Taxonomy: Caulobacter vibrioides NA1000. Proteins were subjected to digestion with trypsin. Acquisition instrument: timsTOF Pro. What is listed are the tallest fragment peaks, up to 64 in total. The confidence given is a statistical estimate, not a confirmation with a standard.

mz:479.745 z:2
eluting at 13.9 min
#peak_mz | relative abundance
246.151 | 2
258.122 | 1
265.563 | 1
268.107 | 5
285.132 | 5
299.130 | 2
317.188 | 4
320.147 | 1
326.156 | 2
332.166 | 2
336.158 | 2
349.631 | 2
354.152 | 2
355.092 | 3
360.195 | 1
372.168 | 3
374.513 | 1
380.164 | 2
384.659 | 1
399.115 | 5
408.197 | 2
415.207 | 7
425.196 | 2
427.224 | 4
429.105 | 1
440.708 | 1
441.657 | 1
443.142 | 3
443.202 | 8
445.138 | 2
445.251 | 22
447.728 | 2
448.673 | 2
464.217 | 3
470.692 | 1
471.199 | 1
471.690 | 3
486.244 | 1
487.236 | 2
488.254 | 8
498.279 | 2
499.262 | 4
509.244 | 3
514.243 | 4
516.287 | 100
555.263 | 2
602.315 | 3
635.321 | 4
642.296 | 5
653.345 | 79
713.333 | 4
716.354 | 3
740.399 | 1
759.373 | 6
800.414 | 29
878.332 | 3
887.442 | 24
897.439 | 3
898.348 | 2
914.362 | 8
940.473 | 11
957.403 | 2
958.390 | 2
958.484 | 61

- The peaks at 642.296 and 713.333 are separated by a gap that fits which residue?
  For a gap of 71.037, the match is alanine (A), with residue mass 71.037.

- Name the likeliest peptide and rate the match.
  {"ASFHAQAAR": "99%"}

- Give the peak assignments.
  {"445.251": "y_4", "516.287": "y_5", "653.345": "y_6", "800.414": "y_7", "887.442": "y_8", "443.202": "b_4", "514.243": "b_5", "642.296": "b_6", "713.333": "b_7", "499.262": "y_5-NH3", "425.196": "b_4-H2O", "415.207": "a_4", "486.244": "a_5", "958.484": "precursor", "285.132": "FH internal", "354.152": "SFH-H2O internal", "372.168": "SFH internal", "408.197": "HAQA internal"}

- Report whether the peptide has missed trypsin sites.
  Zero missed sites.

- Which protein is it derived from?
  ASC-1 homology domain protein (CCNA_00804, A0A0H3C5L6), residues 148 to 156.